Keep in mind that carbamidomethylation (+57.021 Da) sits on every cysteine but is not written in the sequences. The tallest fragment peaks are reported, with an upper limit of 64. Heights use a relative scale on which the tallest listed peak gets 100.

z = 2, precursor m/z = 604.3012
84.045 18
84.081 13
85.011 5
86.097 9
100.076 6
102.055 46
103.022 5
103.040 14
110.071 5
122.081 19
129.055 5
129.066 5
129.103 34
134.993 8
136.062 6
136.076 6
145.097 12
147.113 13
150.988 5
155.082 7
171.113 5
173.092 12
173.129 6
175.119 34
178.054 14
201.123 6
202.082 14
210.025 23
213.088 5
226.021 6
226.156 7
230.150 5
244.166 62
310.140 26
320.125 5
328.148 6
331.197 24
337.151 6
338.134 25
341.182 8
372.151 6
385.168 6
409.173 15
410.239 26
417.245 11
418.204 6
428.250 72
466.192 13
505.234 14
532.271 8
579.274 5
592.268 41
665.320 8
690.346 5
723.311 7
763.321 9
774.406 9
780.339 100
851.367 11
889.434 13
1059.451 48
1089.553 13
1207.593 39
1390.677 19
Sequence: SNSTKFDPSPK, high
Elemental formula: C52H82N14O19
Monoisotopic mass: 1206.5881 Da
Explained intensity: 32%
Cleavages seen: 7 of 10
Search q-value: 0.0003
Peak identities: imm(K-NH3) 84.081; y1-H2O+ 129.103; y1+ 147.113; b2+ 202.082; y2-H2O+ 226.156; y2+ 244.166; y3+ 331.197; b4-H2O+ 372.151; y4-H2O+ 410.239; y4+ 428.250; b6+ 665.320; y6+ 690.346; b7-NH3+ 763.321; precursor+ 1207.593

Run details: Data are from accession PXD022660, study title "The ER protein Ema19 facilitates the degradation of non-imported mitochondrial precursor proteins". Species listed for the study: Chlamydomonas reinhardtii and Saccharomyces cerevisiae. Yeast grown in full glucose medium, glass-bead lysis, GFP-Trap pull-down, on-bead trypsin digest, C18 stage tips; 30 cm C18 column, 90 min gradient, Q Exactive HF, data-dependent top15 HCD. Digested with trypsin. Measured on Q Exactive HF. Where isotope peaks gave a fragment's charge, it was converted to its singly charged m/z.